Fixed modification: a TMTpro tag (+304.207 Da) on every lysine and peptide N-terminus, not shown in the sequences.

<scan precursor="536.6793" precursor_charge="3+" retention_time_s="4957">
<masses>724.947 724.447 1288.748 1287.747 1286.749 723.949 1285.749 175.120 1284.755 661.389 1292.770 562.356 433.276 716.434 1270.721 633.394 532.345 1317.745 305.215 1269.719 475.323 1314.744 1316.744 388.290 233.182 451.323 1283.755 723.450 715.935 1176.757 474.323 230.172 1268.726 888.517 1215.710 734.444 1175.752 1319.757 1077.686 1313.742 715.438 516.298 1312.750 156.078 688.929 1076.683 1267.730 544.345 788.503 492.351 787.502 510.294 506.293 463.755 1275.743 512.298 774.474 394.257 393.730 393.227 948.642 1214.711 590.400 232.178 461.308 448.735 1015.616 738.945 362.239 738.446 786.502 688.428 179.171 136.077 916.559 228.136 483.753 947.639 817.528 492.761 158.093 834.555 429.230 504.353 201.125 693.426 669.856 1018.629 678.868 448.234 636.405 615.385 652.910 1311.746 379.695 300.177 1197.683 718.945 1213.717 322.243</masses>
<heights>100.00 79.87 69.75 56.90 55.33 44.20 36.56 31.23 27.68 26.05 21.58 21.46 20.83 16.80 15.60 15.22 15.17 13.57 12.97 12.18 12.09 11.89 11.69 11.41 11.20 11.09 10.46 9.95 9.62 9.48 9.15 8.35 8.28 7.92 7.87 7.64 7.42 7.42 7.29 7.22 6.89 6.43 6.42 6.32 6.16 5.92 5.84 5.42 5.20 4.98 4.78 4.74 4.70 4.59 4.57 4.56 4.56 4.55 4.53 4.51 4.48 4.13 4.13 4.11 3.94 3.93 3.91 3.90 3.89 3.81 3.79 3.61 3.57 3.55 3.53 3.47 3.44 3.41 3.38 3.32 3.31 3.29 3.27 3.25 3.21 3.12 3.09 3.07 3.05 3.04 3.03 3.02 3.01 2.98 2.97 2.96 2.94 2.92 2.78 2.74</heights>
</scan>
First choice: QVEINLKR
Estimated confidence: 0.90
Modifications: only the fixed ones
Share of listed intensity explained: 17%
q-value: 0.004
Taxon: Mus musculus
Precursor neutral mass: 1607.016 Da
Stretches of unproven order: L6-K7
Fragment ions:
  158.093 y1-NH3
  175.120 y1
  305.215 intact tag
  433.276 b1
  474.323 y5++
  504.353 a2
  532.345 b2
  590.400 y2-NH3
  633.394 a3
  661.389 b3
  774.474 b4
  817.528 y4-NH3
  834.555 y4
  888.517 b5
  947.639 y5
  1076.683 y6
  1077.686 y6 isotope
  1175.752 y7
  1176.757 y7 isotope

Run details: The specimen is from Mus musculus. Proteins were proteolysed with trypsin. Acquisition: HCD on Orbitrap Exploris 480.